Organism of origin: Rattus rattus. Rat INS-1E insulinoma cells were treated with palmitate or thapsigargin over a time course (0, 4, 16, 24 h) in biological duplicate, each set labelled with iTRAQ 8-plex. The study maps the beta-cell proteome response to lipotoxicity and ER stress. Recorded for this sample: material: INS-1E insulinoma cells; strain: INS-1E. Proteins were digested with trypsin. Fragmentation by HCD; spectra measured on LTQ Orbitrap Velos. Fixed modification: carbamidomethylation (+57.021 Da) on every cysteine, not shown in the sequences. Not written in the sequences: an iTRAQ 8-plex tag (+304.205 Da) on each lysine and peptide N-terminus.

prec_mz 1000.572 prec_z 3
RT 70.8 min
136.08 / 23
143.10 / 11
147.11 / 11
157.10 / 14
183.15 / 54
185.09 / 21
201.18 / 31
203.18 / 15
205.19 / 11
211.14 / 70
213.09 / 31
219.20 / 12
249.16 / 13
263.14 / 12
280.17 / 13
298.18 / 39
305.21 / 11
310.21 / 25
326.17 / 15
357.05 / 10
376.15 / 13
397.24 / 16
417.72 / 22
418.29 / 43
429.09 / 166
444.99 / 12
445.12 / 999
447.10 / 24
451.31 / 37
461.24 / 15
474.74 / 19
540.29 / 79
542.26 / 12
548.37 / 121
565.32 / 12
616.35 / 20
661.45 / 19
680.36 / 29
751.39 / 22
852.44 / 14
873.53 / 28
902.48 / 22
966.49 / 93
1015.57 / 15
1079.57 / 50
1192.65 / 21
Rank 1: IM[+15.9949]DATNILVSPLVYLYPDIPK
Reliability: 0.99
Mods: oxidation on M2; Explained intensity: 30%; Bond coverage: 12 of 20; Neutral mass: 2998.694 Da
Peak identities: [(136.08, "immonium Y"), (280.17, "int SPL-H2O"), (298.18, "int SPL"), (305.21, "cleaved tag"), (310.21, "int PLV"), (326.17, "int PDI"), (376.15, "int YPD"), (397.24, "int LVSP"), (418.29, "b1"), (451.31, "y1"), (548.37, "y2"), (565.32, "b2"), (616.35, "b3-CH4SO"), (661.45, "y3"), (680.36, "b3"), (751.39, "b4"), (852.44, "b5"), (873.53, "y5"), (902.48, "b6-CH4SO"), (966.49, "b6"), (1015.57, "b7-CH4SO"), (1079.57, "b7"), (1192.65, "b8")]